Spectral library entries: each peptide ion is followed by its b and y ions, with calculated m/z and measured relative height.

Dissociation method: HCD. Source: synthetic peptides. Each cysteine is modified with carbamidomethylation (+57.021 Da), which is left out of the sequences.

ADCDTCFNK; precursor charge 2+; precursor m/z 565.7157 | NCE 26
MZ 147.113 INT 22 y1
MZ 187.071 INT 44 b2
MZ 261.156 INT 52 y2
MZ 408.224 INT 22 y3
MZ 472.684 INT 100 y7²⁺
MZ 530.197 INT 29 y8²⁺
MZ 568.255 INT 23 y4
MZ 669.302 INT 43 y5
MZ 784.329 INT 49 y6
MZ 944.360 INT 76 y7
MZ 1059.387 INT 17 y8

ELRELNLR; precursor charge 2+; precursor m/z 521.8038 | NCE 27
MZ 175.119 INT 12 y1
MZ 243.134 INT 1 b2
MZ 288.203 INT 3 y2
MZ 378.206 INT 1 b6²⁺
MZ 399.235 INT 3 b3
MZ 400.741 INT 2 y6²⁺
MZ 402.246 INT 4 y3
MZ 457.283 INT 100 y7²⁺
MZ 515.330 INT 8 y4
MZ 528.278 INT 3 b4
MZ 641.362 INT 1 b5
MZ 644.373 INT 7 y5
MZ 755.405 INT 6 b6
MZ 868.489 INT 8 b7

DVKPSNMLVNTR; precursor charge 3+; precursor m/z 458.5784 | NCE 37
MZ 175.119 INT 22 y1
MZ 276.167 INT 7 y2
MZ 343.198 INT 2 b3
MZ 390.210 INT 41 y3
MZ 489.278 INT 100 y4
MZ 602.362 INT 32 y5
MZ 641.325 INT 22 b6
MZ 733.403 INT 4 y6
MZ 772.366 INT 7 b7
MZ 847.445 INT 2 y7
MZ 934.477 INT 2 y8
MZ 1031.530 INT 2 y9

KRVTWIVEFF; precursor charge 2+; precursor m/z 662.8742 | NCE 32
MZ 166.086 INT 88 y1
MZ 313.155 INT 70 y2
MZ 392.745 INT 7 b6²⁺
MZ 442.279 INT 8 b7²⁺
MZ 506.801 INT 26 b8²⁺
MZ 580.335 INT 7 b9²⁺
MZ 671.399 INT 14 b5
MZ 784.483 INT 43 b6
MZ 883.551 INT 52 b7
MZ 1012.594 INT 100 b8
MZ 1159.662 INT 7 b9

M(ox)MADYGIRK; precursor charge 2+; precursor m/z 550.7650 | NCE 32
MZ 147.113 INT 8 y1
MZ 279.083 INT 37 b2
MZ 303.214 INT 8 y2
MZ 318.695 INT 6 y5²⁺
MZ 350.120 INT 23 b3
MZ 376.208 INT 2 y6²⁺
MZ 411.727 INT 8 y7²⁺
MZ 416.298 INT 5 y3
MZ 465.147 INT 12 b4
MZ 473.319 INT 28 y4
MZ 477.247 INT 8 y8²⁺
MZ 628.211 INT 1 b5
MZ 636.383 INT 70 y5
MZ 751.410 INT 58 y6
MZ 822.447 INT 100 y7
MZ 953.487 INT 20 y8